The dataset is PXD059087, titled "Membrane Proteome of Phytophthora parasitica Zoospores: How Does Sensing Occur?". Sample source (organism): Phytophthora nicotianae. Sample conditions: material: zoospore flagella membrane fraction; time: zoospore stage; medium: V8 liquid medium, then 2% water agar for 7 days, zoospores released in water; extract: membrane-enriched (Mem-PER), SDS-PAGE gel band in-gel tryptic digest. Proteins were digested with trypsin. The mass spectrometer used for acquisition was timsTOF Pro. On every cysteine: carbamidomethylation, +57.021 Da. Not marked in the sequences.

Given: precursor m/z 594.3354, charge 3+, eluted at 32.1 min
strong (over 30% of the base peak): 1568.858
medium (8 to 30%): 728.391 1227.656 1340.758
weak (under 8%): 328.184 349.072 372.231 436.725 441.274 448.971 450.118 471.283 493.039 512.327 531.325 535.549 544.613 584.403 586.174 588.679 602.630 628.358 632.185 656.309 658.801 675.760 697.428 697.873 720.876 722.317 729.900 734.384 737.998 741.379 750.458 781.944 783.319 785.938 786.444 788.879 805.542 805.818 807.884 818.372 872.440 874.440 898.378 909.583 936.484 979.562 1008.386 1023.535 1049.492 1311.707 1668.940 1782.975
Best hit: LVLDLGGKLPDEEALAK
How sure: 90%
Modifications: none | Formula: C80H137N19O26 | Theoretical neutral mass: 1779.9982 Da | Precursor mass error: -7.8 ppm | Explained intensity: 69% | Protein: Uncharacterized protein (L914_00891, W2JTE7) | Protein positions: 77-93 | Residues whose order the peaks leave open: L1-V2, G6-L9, P10-K17
Ions assigned:
436.725: y8²⁺
441.274: b4
728.391: y14²⁺
872.440: y8
909.583: b9
1227.656: y12
1340.758: y13
1568.858: y15